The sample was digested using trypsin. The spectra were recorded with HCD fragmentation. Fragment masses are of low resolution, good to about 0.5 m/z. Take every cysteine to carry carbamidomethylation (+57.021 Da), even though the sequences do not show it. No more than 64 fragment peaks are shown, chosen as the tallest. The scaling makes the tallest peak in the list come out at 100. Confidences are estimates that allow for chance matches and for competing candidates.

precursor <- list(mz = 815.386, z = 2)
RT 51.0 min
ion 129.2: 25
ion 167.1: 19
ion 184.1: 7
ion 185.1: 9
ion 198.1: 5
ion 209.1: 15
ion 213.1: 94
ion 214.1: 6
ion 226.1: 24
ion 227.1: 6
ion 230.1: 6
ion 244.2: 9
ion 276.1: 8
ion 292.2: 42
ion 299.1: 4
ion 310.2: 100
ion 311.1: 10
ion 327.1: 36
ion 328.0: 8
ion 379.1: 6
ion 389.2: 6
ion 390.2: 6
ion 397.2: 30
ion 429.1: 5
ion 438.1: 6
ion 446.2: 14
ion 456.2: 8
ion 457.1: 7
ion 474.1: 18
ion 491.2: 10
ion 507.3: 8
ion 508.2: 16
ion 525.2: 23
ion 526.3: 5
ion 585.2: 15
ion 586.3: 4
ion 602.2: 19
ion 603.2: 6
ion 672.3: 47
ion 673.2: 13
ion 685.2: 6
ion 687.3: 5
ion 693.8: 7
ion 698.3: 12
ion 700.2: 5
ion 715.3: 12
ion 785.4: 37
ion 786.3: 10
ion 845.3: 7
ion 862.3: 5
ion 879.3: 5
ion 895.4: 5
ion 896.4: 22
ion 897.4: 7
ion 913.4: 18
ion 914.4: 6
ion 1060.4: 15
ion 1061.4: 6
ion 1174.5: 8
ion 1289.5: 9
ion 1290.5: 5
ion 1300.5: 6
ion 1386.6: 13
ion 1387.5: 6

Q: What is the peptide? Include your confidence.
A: DKPDNFQLFQSPHG, almost certain, 99%

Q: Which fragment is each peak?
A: 213.1 y2+, 310.2 y3+, 397.2 y4+, 525.2 y5+, 672.3 y6+, 785.4 y7+, 913.4 y8+, 1060.4 y9+, 1174.5 y10+, 1289.5 y11+, 1386.6 y12+, 693.8 y12++, 244.2 b2+, 456.2 b4+, 845.3 b7+, 292.2 y3-H2O+, 379.1 y4-H2O+, 507.3 y5-H2O+, 508.2 y5-NH3+, 895.4 y8-H2O+, 896.4 y8-NH3+, 226.1 b2-H2O+, 438.1 b4-H2O+, 700.2 b6-NH3+, 526.3 y5+ 13C, 673.2 y6+ 13C, 786.3 y7+ 13C, 897.4 y8-NH3+ 13C, 914.4 y8+ 13C, 1061.4 y9+ 13C, 1290.5 y11+ 13C, 1387.5 y12+ 13C

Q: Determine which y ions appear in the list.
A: y2, y3, y4, y5, y6, y7, y8, y9, y10, y11 and y12.

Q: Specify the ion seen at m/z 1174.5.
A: m/z 1174.5 is assigned as y10+, that is, the last 10 residues (NFQLFQSPHG), charge 1+.